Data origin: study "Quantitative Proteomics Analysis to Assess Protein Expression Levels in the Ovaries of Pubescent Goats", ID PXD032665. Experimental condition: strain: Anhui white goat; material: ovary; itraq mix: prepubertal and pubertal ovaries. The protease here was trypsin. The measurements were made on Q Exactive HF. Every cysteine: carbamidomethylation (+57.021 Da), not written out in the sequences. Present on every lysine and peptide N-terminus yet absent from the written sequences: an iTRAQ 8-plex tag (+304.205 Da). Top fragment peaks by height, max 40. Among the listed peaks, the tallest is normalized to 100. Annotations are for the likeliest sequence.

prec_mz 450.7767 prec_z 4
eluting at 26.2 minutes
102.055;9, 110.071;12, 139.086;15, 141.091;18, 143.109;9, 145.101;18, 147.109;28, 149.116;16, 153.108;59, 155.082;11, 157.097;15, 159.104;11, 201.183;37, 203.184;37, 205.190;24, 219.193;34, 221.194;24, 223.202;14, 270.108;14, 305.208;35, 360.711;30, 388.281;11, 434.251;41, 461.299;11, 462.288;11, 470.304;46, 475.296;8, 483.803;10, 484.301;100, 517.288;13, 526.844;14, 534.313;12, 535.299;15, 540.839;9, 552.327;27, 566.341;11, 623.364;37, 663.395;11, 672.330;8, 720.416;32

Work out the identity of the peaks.
102.055 = immonium E; 270.108 = internal PGD; 305.208 = intact tag; 360.711 = y4++; 434.251 = b1+; 475.296 = b3-H2O++; 484.301 = b3++; 517.288 = b2-H2O+; 535.299 = b2+; 540.839 = b4++; 566.341 = y2+; 623.364 = y3+; 720.416 = y4+

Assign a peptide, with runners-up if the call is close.
ETKLPGDK - 99%

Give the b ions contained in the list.
b1, b2, b3 and b4.

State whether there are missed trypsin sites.
1, C-terminal to K3.

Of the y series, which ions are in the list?
y2, y3 and y4.